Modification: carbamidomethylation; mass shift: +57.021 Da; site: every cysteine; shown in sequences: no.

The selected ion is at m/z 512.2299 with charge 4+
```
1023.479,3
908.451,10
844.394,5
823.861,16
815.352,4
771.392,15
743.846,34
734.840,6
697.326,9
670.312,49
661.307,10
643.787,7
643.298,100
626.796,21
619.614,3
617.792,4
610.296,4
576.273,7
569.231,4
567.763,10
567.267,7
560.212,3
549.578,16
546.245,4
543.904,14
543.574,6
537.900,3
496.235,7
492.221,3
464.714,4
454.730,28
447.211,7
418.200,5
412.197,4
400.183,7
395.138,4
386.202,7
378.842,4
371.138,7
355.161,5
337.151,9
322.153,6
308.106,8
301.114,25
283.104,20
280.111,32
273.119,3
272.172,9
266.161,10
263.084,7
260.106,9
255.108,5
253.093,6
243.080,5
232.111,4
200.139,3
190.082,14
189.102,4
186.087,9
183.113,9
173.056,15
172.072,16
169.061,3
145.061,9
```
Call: N(+0.98)GQVCFSTQDHKPCNPR
ID confidence: 95%
Modified residues: deamidation on N1; Chemical formula: C83H128N28O29S2; Calculated monoisotopic mass: 2044.8843 Da; Error: +3.0 ppm; Matched intensity: 78%; Bonds covered: 13 of 16; Protein match: Protein phosphatase 1B (PPM1B, O75688); Protein positions: 159-175; Measured neutral mass: 2044.890 Da; Order taken from the database: N1-G2, C14-N15, P16-R17
Interpreted peaks:
145.061 a2
173.056 b2
186.087 int GQ
232.111 int VC-28
253.093 int DH
260.106 int VC
266.161 int HK
272.172 y2
273.119 a3
280.111 int CF-28
283.104 b3-18
301.114 b3
308.106 int CF
322.153 y5^2
386.202 y6^2
395.138 int CFS
400.183 b4
418.200 y10^3
447.211 y11^3
454.730 y7^2
496.235 y12^3
546.245 y4
549.578 y13^3
560.212 b5
567.267 y9-18^2
567.763 y9-17^2
576.273 y9^2
617.792 y10-18^2
626.796 y10^2
643.298 y5
661.307 y11-18^2
670.312 y11^2
734.840 y12-18^2
743.846 y12^2
771.392 y6
815.352 y13-17^2
823.861 y13^2
908.451 y7
1023.479 y8

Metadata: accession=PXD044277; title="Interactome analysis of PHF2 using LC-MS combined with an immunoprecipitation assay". The sample under study is from Homo sapiens. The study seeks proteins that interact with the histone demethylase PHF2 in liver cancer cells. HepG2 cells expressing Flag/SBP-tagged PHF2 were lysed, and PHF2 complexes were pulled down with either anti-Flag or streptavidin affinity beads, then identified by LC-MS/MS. Recorded for this sample: strain: HepG2; material: cells; genotype: overexpression of Flag/SBP-tagged PHF2; extract: anti-Flag affinity pull-down; treatment: bait: Flag/SBP-PHF2. The proteins had been digested by trypsin. The instrument in this experiment was Q Exactive; ions were fragmented by HCD.